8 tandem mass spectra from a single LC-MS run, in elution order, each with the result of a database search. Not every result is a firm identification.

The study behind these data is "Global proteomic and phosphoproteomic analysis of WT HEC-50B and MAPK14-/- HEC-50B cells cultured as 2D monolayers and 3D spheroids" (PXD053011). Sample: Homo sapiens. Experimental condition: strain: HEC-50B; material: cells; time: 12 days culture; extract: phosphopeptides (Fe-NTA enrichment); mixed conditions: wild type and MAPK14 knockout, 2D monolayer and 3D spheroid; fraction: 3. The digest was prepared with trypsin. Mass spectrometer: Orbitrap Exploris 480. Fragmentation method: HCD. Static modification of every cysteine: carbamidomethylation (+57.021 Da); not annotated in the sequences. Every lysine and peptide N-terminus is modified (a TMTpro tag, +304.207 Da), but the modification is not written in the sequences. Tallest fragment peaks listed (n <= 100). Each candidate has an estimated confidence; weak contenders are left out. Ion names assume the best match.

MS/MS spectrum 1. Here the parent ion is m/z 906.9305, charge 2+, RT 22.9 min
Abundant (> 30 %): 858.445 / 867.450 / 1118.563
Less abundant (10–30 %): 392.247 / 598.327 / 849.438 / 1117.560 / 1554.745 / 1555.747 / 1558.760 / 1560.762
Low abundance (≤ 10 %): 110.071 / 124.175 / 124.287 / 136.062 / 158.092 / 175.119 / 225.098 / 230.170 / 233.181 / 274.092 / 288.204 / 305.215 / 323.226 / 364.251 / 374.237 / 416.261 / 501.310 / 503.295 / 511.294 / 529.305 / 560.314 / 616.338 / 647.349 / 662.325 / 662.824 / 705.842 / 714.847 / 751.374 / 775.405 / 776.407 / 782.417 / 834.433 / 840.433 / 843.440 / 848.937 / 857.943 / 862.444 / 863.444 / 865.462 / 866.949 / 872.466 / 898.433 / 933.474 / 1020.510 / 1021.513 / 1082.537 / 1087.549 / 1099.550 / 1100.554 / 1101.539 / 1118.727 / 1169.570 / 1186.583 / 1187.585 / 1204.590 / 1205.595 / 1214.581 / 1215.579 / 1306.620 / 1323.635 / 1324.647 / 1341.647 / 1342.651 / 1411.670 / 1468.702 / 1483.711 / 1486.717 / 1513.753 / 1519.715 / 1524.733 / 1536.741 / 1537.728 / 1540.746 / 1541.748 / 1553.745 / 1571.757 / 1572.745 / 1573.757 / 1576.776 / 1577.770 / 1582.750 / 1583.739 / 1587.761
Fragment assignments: 175.119 -> y1 +R, 288.204 -> y2 +L, 416.261 -> y3 +Q, 503.295 -> y4 +S, 560.314 -> y5 +G, 647.349 -> y6 +S, 775.405 -> y7 +Q, 862.444 -> y8 +S, 933.474 -> y9 +A, 1020.510 -> y10 +S, 1117.560 -> y11 +P, 392.247 -> b1 +S, 529.305 -> b2 +H, 158.092 -> y1-NH3, 1099.550 -> y11-H2O, 1186.583 -> y12-H3PO4, 1323.635 -> y13-H3PO4, 662.325 -> y13-H3PO4 2+, 511.294 -> b2-H2O, 598.327 -> b3-H3PO4, 782.417 -> b5-H3PO4, 364.251 -> a1, 501.310 -> a2, 857.943 -> precursor-H3PO4 2+, 110.071 -> imm(H), 305.215 -> intact tag, 1100.554 -> y11-H2O 13C
Hits:
* SHS(+79.97)PSASQSGSQLR | 98%

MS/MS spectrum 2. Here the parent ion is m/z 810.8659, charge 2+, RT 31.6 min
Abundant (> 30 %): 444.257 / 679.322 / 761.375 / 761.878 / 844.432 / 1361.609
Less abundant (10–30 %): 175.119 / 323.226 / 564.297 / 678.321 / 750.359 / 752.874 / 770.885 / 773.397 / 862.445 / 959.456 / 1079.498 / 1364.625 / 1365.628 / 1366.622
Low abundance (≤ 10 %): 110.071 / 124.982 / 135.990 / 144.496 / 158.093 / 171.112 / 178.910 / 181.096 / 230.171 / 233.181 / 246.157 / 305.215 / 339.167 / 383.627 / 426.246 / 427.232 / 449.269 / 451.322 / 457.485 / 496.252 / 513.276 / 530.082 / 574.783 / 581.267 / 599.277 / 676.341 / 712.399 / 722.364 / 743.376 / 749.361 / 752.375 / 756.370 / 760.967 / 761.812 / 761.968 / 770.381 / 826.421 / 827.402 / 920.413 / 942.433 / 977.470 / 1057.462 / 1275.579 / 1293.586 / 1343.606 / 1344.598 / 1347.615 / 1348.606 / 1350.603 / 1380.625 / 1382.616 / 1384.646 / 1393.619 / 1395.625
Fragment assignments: 175.119 -> y1 +R, 246.157 -> y2 +A, 444.257 -> y4 +PT, 449.269 -> b2 +GS, 564.297 -> b3 +D, 679.322 -> b4 +D, 750.359 -> b5 +A, 158.093 -> y1-NH3, 426.246 -> y4-H2O, 427.232 -> y4-NH3, 513.276 -> y5-H3PO4, 676.341 -> y6-H3PO4, 773.397 -> y7-H3PO4, 844.432 -> y8-H3PO4, 959.456 -> y9-H3PO4, 581.267 -> y11-H3PO4 2+, 1079.498 -> b8-H3PO4, 722.364 -> a5, 761.878 -> precursor-H3PO4 2+, 305.215 -> intact tag
Hits:
* GSDDAPYS(+79.97)PTAR | 99%

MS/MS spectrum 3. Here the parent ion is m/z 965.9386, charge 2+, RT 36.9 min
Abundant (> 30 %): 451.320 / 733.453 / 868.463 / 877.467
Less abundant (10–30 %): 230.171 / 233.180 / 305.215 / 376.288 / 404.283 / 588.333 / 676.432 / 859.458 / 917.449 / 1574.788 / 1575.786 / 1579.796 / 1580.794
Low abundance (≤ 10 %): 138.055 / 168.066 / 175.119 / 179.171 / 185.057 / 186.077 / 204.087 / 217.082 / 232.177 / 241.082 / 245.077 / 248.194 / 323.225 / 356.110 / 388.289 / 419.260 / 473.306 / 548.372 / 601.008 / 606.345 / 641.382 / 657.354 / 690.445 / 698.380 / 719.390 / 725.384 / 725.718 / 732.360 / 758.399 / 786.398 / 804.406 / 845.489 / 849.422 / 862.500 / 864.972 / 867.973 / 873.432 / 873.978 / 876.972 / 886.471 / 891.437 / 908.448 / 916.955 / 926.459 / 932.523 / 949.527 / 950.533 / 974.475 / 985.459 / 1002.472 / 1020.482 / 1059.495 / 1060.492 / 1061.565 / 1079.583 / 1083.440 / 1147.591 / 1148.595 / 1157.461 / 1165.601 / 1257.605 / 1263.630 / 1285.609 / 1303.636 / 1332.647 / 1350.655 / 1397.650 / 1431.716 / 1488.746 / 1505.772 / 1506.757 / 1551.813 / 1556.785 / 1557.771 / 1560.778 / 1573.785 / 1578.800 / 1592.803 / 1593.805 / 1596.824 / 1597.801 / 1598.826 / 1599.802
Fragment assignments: 451.320 -> y1 +K, 676.432 -> y3 +PQ, 733.453 -> y4 +G, 862.500 -> y5 +E, 949.527 -> y6 +S, 404.283 -> b1 +V, 1147.591 -> y8-H3PO4, 473.306 -> b2-H3PO4, 588.333 -> b3-H3PO4, 1157.461 -> b8-H3PO4, 376.288 -> a1, 916.955 -> precursor-H3PO4 2+, 305.215 -> intact tag, 950.533 -> y6 13C
Hits:
* VS(+79.97)DS(+79.97)ESEGPQK | 55%
* VS(+79.97)DSES(+79.97)EGPQK | 40%

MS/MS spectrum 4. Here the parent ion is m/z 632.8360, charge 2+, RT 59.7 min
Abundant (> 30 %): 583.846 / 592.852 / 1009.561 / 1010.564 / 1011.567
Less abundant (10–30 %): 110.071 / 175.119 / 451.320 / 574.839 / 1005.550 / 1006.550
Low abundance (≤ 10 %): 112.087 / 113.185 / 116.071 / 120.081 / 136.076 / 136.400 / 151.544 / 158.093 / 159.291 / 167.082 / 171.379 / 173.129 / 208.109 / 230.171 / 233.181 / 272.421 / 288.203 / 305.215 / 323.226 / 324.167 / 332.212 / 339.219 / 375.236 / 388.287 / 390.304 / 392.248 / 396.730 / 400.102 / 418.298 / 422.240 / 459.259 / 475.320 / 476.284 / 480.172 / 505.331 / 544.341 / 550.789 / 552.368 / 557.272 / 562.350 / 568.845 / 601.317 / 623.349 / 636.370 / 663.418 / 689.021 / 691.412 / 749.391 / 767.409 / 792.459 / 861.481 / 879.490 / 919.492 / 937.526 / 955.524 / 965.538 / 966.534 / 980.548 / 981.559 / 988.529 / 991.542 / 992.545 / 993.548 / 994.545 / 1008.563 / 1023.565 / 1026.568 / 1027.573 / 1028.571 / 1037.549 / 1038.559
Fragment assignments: 175.119 -> y1 +R, 288.203 -> y2 +I, 375.236 -> y3 +S, 476.284 -> y4 +T, 623.349 -> y5 +F, 418.298 -> b1 +L, 475.320 -> b2 +G, 158.093 -> y1-NH3, 459.259 -> y4-NH3, 749.391 -> y7-H3PO4, 544.341 -> b3-H3PO4, 691.412 -> b4-H3PO4, 792.459 -> b5-H3PO4, 879.490 -> b6-H3PO4, 390.304 -> a1, 583.846 -> precursor-H3PO4 2+, 112.087 -> imm(R-NH3), 120.081 -> imm(F), 305.215 -> intact tag
Hits:
* LGS(+79.97)FTSIR | 99%

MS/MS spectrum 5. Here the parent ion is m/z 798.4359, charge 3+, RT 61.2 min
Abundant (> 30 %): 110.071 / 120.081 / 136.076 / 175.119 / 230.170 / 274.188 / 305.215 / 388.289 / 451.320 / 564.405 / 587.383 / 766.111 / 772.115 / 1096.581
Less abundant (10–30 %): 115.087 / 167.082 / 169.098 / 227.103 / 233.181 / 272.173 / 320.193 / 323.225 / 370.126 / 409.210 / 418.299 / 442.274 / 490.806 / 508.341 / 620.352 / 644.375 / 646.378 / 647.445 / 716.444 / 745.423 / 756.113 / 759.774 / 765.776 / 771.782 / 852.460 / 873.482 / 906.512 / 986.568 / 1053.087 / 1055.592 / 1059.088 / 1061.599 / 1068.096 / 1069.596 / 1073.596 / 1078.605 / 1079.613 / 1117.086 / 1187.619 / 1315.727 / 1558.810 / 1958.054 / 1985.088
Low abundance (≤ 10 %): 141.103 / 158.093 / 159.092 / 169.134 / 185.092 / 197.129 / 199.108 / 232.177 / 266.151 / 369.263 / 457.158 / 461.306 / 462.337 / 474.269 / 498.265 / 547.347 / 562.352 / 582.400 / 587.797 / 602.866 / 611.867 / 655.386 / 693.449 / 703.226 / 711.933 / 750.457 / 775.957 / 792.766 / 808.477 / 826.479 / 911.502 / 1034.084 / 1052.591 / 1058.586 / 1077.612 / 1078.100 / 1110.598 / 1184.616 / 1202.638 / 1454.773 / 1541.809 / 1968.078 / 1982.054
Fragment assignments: 175.119 -> y1 +R, 274.188 -> y2 +V, 474.269 -> y4 +AE, 644.375 -> y6 +AV, 745.423 -> y7 +T, 873.482 -> y8 +Q, 986.568 -> y9 +L, 1073.596 -> y10 +S, 1202.638 -> y11 +E, 1315.727 -> y12 +L, 369.263 -> b1 2+ +K, 158.093 -> y1-NH3, 1055.592 -> y10-H2O, 1558.810 -> y15-H3PO4, 490.806 -> b4-H3PO4 2+, 547.347 -> b5-H3PO4 2+, 611.867 -> b6-H3PO4 2+, 655.386 -> b7-H3PO4 2+, 711.933 -> b8-H3PO4 2+, 775.957 -> b9-H3PO4 2+, 826.479 -> b10-H3PO4 2+, 765.776 -> precursor-H3PO4 3+, 792.766 -> precursor-NH3 3+, 305.215 -> intact tag
Hits:
* KSSS(+79.97)LESLQTAVAEVR | 70%
* KSS(+79.97)SLESLQTAVAEVR | 20%
* KS(+79.97)SSLESLQTAVAEVR | 5%

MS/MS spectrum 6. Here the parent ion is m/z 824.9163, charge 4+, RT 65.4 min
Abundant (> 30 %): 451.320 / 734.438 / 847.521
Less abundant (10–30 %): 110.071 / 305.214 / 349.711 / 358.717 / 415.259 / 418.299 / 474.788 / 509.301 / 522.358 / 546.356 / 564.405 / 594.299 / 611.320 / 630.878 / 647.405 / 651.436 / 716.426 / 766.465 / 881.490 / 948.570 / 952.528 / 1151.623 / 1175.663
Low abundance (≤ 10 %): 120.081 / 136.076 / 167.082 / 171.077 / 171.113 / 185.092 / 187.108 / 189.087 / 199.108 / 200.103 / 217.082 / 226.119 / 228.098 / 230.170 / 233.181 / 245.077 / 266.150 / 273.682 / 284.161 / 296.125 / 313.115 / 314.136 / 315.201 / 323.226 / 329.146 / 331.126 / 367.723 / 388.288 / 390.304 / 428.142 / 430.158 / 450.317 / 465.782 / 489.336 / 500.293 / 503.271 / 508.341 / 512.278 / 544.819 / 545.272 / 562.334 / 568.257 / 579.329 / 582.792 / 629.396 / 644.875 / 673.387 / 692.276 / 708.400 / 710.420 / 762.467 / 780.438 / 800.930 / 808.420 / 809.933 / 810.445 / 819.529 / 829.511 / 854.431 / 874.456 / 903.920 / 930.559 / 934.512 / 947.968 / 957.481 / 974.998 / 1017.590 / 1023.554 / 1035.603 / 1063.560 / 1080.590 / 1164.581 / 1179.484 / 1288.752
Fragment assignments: 451.320 -> y1 +K, 564.405 -> y2 +L, 651.436 -> y3 +S, 766.465 -> y4 +D, 881.490 -> y5 +D, 952.528 -> y6 +A, 1080.590 -> y7 +Q, 1151.623 -> y8 +A, 418.299 -> b1 +I, 546.356 -> b2 +Q, 647.405 -> b3 +T, 734.438 -> b4 +S, 847.521 -> b5 +L, 948.570 -> b6 +T, 1035.603 -> b7 +S, 934.512 -> y6-H2O, 1063.560 -> y7-NH3, 629.396 -> b3-H2O, 716.426 -> b4-H2O, 829.511 -> b5-H2O, 930.559 -> b6-H2O, 1017.590 -> b7-H2O, 1175.663 -> b9-H3PO4, 1288.752 -> b10-H3PO4, 390.304 -> a1, 819.529 -> a5, 171.077 -> internal TS-H2O, 171.113 -> internal LG, 187.108 -> internal SV, 189.087 -> internal TS, 200.103 -> internal AQ, 217.082 -> internal DE-CO, 245.077 -> internal DE, 313.115 -> internal ENS-H2O, 331.126 -> internal ENS, 430.158 -> internal ADEN, 305.214 -> intact tag
Hits:
* IQTSLTSAS(+79.97)LGSADENSVAQADDSLK | 60%
* IQTSLTS(+79.97)ASLGSADENSVAQADDSLK | 35%

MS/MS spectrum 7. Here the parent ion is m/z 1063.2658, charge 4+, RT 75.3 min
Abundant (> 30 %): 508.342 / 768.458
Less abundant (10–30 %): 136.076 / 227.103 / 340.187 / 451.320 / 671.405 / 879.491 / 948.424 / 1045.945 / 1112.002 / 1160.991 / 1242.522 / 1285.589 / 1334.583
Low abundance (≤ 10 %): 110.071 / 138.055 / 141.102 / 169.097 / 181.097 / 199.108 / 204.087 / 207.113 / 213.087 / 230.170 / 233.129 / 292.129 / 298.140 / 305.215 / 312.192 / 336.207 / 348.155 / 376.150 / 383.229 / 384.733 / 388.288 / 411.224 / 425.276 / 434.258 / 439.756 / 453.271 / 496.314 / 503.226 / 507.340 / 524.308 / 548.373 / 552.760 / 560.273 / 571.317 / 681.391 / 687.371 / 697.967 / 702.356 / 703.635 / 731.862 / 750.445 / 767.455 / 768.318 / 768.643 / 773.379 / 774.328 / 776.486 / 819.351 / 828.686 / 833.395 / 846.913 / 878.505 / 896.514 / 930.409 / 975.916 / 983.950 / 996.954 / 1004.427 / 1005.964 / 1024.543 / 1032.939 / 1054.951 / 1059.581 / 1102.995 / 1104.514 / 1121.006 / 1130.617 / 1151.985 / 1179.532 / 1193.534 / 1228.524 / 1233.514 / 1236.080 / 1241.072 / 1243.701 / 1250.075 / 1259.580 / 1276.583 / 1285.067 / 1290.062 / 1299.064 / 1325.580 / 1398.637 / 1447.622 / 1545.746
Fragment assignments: 451.320 -> y1 +K, 508.342 -> y2 +G, 671.405 -> y3 +Y, 336.207 -> y3 2+, 768.458 -> y4 +P, 384.733 -> y4 2+, 896.514 -> y5 +Q, 1059.581 -> y6 +Y, 1130.617 -> y7 +A, 1243.701 -> y8 +I, 434.258 -> b1 +E, 571.317 -> b2 +H, 702.356 -> b3 +M, 833.395 -> b4 +M, 948.424 -> b5 +D, 503.226 -> b6 2+ +G, 1104.514 -> b7 +V, 552.760 -> b7 2+, 731.862 -> b10 2+ +TTR, 975.916 -> b13 2+ +T(+79.97)FC, 1004.427 -> b14 2+ +G, 1054.951 -> b15 2+ +T, 703.635 -> b15 3+, 1160.991 -> b17 2+ +PD, 774.328 -> b17 3+, 1242.522 -> b18 2+ +Y, 828.686 -> b18 3+, 1299.064 -> b19 2+ +I, 1334.583 -> b20 2+ +A, 1447.622 -> b22 2+ +PE, 750.445 -> y4-H2O, 879.491 -> y5-NH3, 930.409 -> b5-H2O, 1545.746 -> b11-H3PO4, 773.379 -> b11-H3PO4 2+, 846.913 -> b12-H3PO4 2+, 1005.964 -> b15-H3PO4 2+, 1045.945 -> b15-H2O 2+, 1112.002 -> b17-H3PO4 2+, 1151.985 -> b17-H2O 2+, 1193.534 -> b18-H3PO4 2+, 1233.514 -> b18-H2O 2+, 1250.075 -> b19-H3PO4 2+, 1290.062 -> b19-H2O 2+, 1285.589 -> b20-H3PO4 2+, 1325.580 -> b20-H2O 2+, 1398.637 -> b22-H3PO4 2+, 141.102 -> internal AP-CO, 169.097 -> internal AP, 181.097 -> internal TP-H2O, 199.108 -> internal TP, 213.087 -> internal PD, 227.103 -> internal PE, 292.129 -> internal YQ, 298.140 -> internal APE, 340.187 -> internal PEI, 376.150 -> internal PDY, 411.224 -> internal IAPE, 453.271 -> internal PEII, 524.308 -> internal PEIIA, 560.273 -> internal PDYIA, 687.371 -> internal PEIIAY, 110.071 -> imm(H), 136.076 -> imm(Y), 305.215 -> intact tag
Hits:
* EHMMDGVTTRT(+79.97)FCGTPDYIAPEIIAYQPYGK | 65%
* EHMMDGVTT(+79.97)RTFCGTPDYIAPEIIAYQPYGK | 15%
* EHMMDGVT(+79.97)TRTFCGTPDYIAPEIIAYQPYGK | 15%

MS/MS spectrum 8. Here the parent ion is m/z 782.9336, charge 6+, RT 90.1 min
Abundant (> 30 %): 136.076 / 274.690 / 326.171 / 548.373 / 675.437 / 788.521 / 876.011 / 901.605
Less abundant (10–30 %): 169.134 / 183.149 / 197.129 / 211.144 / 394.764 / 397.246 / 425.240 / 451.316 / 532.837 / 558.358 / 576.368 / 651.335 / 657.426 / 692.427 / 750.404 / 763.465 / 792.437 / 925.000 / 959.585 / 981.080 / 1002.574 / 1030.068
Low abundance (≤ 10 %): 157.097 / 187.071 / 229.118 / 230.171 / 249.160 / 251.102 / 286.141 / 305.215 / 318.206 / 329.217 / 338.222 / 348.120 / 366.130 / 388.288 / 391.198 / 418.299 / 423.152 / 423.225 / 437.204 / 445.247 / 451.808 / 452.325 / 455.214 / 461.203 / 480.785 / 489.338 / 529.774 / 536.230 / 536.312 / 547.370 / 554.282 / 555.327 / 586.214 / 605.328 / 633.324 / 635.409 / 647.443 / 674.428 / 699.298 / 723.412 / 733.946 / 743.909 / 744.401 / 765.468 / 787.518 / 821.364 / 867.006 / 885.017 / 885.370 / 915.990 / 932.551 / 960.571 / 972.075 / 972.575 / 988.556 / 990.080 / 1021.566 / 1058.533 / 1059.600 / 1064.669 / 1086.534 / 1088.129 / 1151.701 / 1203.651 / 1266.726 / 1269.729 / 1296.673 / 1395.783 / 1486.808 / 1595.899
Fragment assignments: 451.316 -> y1 +K, 548.373 -> y2 +P, 274.690 -> y2 2+, 635.409 -> y3 +S, 318.206 -> y3 2+, 692.427 -> y4 +G, 763.465 -> y5 +A, 959.585 -> y7 +PV, 925.000 -> y15 2+, 1030.068 -> y17 2+ +PL, 418.299 -> b1 +L, 489.338 -> b2 +A, 576.368 -> b3 +S, 675.437 -> b4 +V, 788.521 -> b5 +L, 901.605 -> b6 +L, 1064.669 -> b7 +Y, 1151.701 -> b8 +S, 1266.726 -> b9 +D, 1486.808 -> b11 +YG, 876.011 -> y15-H3PO4 2+, 915.990 -> y15-H2O 2+, 932.551 -> y16-H3PO4 2+, 981.080 -> y17-H3PO4 2+, 1088.129 -> y19-H3PO4 2+, 558.358 -> b3-H2O, 657.426 -> b4-H2O, 647.443 -> a4, 169.134 -> internal VP-CO, 183.149 -> internal PL-CO, 187.071 -> internal GE, 197.129 -> internal VP, 211.144 -> internal PL, 229.118 -> internal EV, 251.102 -> internal YS, 286.141 -> internal GEV, 326.171 -> internal EVP, 348.120 -> internal YSD-H2O, 366.130 -> internal YSD, 391.198 -> internal YGIG, 423.152 -> internal SDYG, 423.225 -> internal PVEP, 425.240 -> internal EVPV, 455.214 -> internal EPLD, 536.312 -> internal PVEPL, 555.327 -> internal PSTIR, 651.335 -> internal PVEPLD, 136.076 -> imm(Y), 305.215 -> intact tag
Hits:
* LASVLLYSDYGIGEVPVEPLDVPLPSTIRPAS(+79.97)PVAGSPK | 90%